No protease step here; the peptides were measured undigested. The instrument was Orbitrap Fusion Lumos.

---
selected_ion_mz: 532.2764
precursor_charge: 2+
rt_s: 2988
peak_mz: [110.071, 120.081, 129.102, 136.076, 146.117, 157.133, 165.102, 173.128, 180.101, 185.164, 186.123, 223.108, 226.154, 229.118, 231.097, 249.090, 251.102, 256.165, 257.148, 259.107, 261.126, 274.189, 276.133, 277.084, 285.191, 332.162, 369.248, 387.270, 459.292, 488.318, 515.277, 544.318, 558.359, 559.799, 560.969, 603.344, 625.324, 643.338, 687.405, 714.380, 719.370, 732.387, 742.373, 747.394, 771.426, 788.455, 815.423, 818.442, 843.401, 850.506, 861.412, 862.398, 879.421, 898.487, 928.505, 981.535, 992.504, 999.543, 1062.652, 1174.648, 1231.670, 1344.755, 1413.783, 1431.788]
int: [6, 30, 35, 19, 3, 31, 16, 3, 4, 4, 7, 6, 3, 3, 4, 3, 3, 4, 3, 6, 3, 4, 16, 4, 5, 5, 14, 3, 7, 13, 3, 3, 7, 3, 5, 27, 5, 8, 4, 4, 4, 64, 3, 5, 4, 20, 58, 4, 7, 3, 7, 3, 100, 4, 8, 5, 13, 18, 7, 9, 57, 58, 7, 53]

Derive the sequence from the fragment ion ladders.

In neutral form, the 2+ precursor at m/z 532.2764 has a mass of 1062.538 Da.

Series: y; read from: C-terminus; start: water plus a proton (19.018):
y2 274.189: +255.171 = possibly R + V (order not shown)
y3 387.270: +113.081 = L/I
y4 488.318: +101.048 = T
y5 603.344: +115.026 = D
y6 732.387: +129.043 = E
y7 879.421: +147.034 = M(+15.99)
y8 992.504: +113.083 = L/I
MH+ - last y ion: 71.04 = A

The steps fix ALM(+15.99)EDTL<gap 255.171>, where a mass stands for residues that they leave open. Leu and Ile weigh the same, so both are written L.

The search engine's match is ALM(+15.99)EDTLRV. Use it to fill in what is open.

Gap 255.171 -> RV (255.170)
Total: 1062.538 Da calculated, 1062.538 Da from the precursor.

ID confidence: 99%
Assigned peaks: 274.189 y2; 387.270 y3; 488.318 y4; 603.344 y5; 732.387 y6; 879.421 y7; 992.504 y8; 332.162 b3; 714.380 y6-H2O; 815.423 y7-CH4SO; 861.412 y7-H2O; 862.398 y7-NH3; 928.505 y8-CH4SO; 157.133 a2